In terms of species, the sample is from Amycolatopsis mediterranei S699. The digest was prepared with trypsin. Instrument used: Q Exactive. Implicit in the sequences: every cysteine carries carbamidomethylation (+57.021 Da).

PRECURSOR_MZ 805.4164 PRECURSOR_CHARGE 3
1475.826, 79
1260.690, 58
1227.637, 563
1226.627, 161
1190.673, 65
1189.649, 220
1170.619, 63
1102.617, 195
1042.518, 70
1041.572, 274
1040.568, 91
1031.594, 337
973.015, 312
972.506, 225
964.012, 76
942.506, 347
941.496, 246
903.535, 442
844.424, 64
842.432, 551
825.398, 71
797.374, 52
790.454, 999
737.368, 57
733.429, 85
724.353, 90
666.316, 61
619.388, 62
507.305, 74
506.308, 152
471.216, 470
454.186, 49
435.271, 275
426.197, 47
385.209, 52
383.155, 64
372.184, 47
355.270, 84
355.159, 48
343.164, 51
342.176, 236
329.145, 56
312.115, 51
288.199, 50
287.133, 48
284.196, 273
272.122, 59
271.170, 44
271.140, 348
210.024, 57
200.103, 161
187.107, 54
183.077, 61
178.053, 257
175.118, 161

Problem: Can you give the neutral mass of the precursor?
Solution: 2413.227 Da; that is (m/z − 1.00728) times 3.

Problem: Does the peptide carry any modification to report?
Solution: No.

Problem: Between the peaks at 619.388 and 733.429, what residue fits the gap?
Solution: Here the gap is 114.041, a match for asparagine (N) with its residue mass of 114.043.

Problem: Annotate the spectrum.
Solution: y1 (175.118), y2 (288.199), y3 (435.271), y4 (506.308), y5 (619.388), y6 (733.429), y7 (790.454), y8 (903.535), y9 (1031.594), y10 (1102.617), y11 (1189.649), y12 (1260.690), y15 (1475.826), y21^2 (972.506), b3 (271.140), b4 (342.176), b5 (471.216), b8 (724.353), y2-NH3 (271.170), y21-NH3^2 (964.012), b5-NH3 (454.186), internal VS (187.107), internal AQ (200.103), internal SAQ (287.133), internal QAE (329.145), internal AEPG (355.159), internal QAEP (426.197), y21^2 isotope (973.015)

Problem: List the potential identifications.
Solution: AAQAEPGVSGAGGTASAQLGNLAFLR (confidence 98%)
Likely interfering peptide: LGLVGEVVPDAELAAR (2+, m/z 804.95): b3 (284.196), y8 (842.432), y9 (941.496), y10 (1040.568), y12 (1226.627)